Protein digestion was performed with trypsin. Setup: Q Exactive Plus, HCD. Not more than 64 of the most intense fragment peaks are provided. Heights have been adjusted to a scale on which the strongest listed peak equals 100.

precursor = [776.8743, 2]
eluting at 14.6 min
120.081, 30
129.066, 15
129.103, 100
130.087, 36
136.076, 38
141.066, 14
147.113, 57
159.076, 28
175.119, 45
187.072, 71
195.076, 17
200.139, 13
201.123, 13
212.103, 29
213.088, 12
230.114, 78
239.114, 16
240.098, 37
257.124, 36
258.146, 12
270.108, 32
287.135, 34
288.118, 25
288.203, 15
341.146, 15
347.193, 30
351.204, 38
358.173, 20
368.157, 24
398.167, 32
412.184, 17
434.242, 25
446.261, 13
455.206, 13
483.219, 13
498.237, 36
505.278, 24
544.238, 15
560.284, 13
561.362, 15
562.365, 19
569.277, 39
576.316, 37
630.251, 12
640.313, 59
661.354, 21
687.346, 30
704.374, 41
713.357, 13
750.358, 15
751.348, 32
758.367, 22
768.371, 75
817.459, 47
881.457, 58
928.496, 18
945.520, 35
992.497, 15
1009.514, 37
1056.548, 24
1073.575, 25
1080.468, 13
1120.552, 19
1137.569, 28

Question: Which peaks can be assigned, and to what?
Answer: 120.081 is Imm-F, 129.103 is y1-H2O, 130.087 is y1-NH3, 147.113 is y1, 159.076 is a2, 187.072 is b2, 212.103 is int(TQ-H2O), 230.114 is int(TQ), 257.124 is int(QQ), 270.108 is b3-H2O, 288.118 is b3, 351.204 is y3, 358.173 is int(TQQ), 398.167 is b4-H2O, 434.242 is y4-CH4SO, 498.237 is y4, 505.278 is y5-CH4SO, 544.238 is b5, 569.277 is y5, 576.316 is y6-CH4SO, 640.313 is y6, 704.374 is y7-CH4SO, 751.348 is y7-NH3, 768.371 is y7, 817.459 is y8-CH4SO, 881.457 is y8, 945.520 is y9-CH4SO, 992.497 is y9-NH3, 1009.514 is y9, 1073.575 is y10-CH4SO, 1120.552 is y10-NH3, 1137.569 is y10

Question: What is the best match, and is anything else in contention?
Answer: GETQQQIQAAM(ox)GFK [99%]

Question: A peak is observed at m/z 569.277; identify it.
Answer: m/z 569.277 is y5: the last 5 residues (AMGFK), charge 1+.

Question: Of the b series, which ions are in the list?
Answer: b2, b3 and b5.

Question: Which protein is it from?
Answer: Plasminogen activator inhibitor 1 (SERPINE1, P05121), residues 75 to 88.